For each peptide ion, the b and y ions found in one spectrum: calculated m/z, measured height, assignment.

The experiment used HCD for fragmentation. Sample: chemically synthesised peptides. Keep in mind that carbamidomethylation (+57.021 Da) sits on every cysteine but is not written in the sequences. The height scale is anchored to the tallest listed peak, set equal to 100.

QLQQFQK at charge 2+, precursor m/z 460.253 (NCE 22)
147.113	78	y1
242.150	40	b2
275.171	34	y2
339.682	42	y5 2+
370.208	23	b3
396.224	6	y6 2+
422.240	75	y3
498.267	3	b4
550.298	100	y4
645.336	9	b5
678.357	96	y5
773.394	9	b6
791.441	14	y6

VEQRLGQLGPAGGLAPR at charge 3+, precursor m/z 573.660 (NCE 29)
172.108	1	y3 2+
175.119	5	y1
229.118	15	b2
272.172	7	y2
342.195	2	b6 2+
343.209	13	y3
357.177	1	b3
369.716	93	y8 2+
398.227	21	y9 2+
406.225	14	b7 2+
454.769	4	y10 2+
456.293	7	y4
462.767	4	b8 2+
491.277	10	b9 2+
513.314	22	y5
539.804	3	b10 2+
570.336	100	y6
575.322	4	b11 2+
603.833	2	b12 2+
632.344	1	b13 2+
641.373	49	y7
681.902	6	y14 2+
683.383	8	b6
688.886	1	b14 2+
738.426	91	y8
745.931	38	y15 2+
795.447	50	y9
810.452	15	y16 2+
811.442	48	b7
908.531	8	y10
924.526	22	b8
981.548	58	b9

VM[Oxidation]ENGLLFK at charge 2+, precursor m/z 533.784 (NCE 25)
147.113	14	y1
247.111	38	b2
294.181	23	y2
376.154	7	b3
407.265	12	y3
410.732	1	y7 2+
484.250	62	y8 2+
490.197	2	b4
520.349	2	y4
547.218	1	b5
577.371	9	y5
660.302	3	b6
691.414	19	y6
773.386	4	b7
820.456	100	y7
920.455	2	b8
967.492	23	y8

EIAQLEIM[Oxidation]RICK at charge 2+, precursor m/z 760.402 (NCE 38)
147.113	17	y1
243.134	100	b2
307.143	52	y2
314.171	22	b3
418.728	3	y6 2+
420.228	9	y3
442.230	32	b4
483.249	2	y7 2+
539.791	8	y8 2+
555.314	6	b5
576.329	26	y4
603.820	4	y9 2+
607.334	8	b10 2+
639.339	8	y10 2+
684.356	4	b6
723.364	21	y5
836.448	27	y6
965.491	44	y7
1078.575	33	y8
1100.577	5	b9
1206.633	10	y9
1213.661	64	b10
1277.670	11	y10

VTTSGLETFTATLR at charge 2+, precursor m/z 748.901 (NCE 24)
175.119	6	y1
201.123	27	b2
288.203	7	y2
302.171	3	b3
389.203	6	b4
389.251	15	y3
446.225	6	b5
460.288	15	y4
469.751	1	y8 2+
526.293	1	y9 2+
554.803	3	y10 2+
559.309	15	b6
561.336	30	y5
598.320	7	y11 2+
648.843	60	y12 2+
688.351	13	b7
699.367	21	y13 2+
708.404	38	y6
789.399	5	b8
809.452	74	y7
936.467	3	b9
938.494	100	y8
1037.515	2	b10
1051.578	29	y9
1108.600	53	y10
1195.632	40	y11
1209.600	1	b12
1296.679	37	y12
1397.727	3	y13

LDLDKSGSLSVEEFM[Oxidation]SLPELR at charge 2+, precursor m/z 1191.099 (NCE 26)
175.119	17	y1
229.118	7	b2
288.203	19	y2
342.202	4	b3
457.229	26	b4
514.298	100	y4
585.324	19	b5
627.382	11	y5
672.356	29	b6
714.414	15	y6
729.378	9	b7
816.410	17	b8
861.450	7	y7
929.494	35	b9
962.988	51	y17 2+
1008.518	22	y8
1016.526	10	b10
1020.501	15	y18 2+
1077.043	51	y19 2+
1115.594	19	b11
1137.561	22	y9
1244.637	9	b12
1266.604	26	y10
1365.672	17	y11
1373.679	6	b13
1452.704	44	y12
1520.748	6	b14
1565.788	15	y13
1667.783	6	b15
1709.841	23	y15
1796.874	26	y16
1867.899	20	b17

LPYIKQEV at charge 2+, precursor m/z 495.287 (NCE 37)
118.086	40	y1
211.144	34	b2
247.129	3	y2
374.207	61	b3
375.187	28	y3
438.745	51	y7 2+
487.292	5	b4
503.282	100	y4
615.386	2	b5
616.366	57	y5
743.445	3	b6
779.430	47	y6
872.488	2	b7
876.483	12	y7

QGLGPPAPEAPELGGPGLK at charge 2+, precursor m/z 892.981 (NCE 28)
147.113	8	y1
186.087	2	b2
260.197	2	y2
299.171	3	b3
414.271	13	y4
453.246	18	b5
471.293	11	y5
528.314	17	y6
550.298	2	b6
582.817	15	y12 2+
621.336	41	b7
641.398	12	y7
666.862	4	y14 2+
718.388	2	b8
847.431	11	b9
867.493	39	y9
918.468	13	b10
938.531	24	y10
1067.573	5	y11
1144.563	4	b12
1164.626	100	y12
1235.663	7	y13
1257.647	5	b13
1332.716	61	y14
1371.690	5	b15

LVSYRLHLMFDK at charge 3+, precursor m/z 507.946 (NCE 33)
147.113	16	y1
213.160	9	b2
262.140	13	y2
409.208	14	y3
435.253	6	b7 2+
452.241	1	y7 2+
491.795	3	b8 2+
540.249	11	y4
557.315	1	b9 2+
611.824	4	y9 2+
619.356	3	b5
653.333	7	y5
655.340	100	y10 2+
688.363	1	b11 2+
704.874	33	y11 2+
790.392	3	y6
869.499	5	b7
903.476	2	y7

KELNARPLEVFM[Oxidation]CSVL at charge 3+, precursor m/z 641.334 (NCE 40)
132.102	21	y1
231.170	9	y2
258.145	5	b2
371.229	3	b3
461.777	7	b8 2+
485.272	1	b4
526.298	49	b9 2+
575.833	100	b10 2+
649.367	54	b11 2+
712.410	7	b6
722.884	8	b12 2+
922.547	2	b8
1051.589	18	b9
1150.658	17	b10
1297.726	5	b11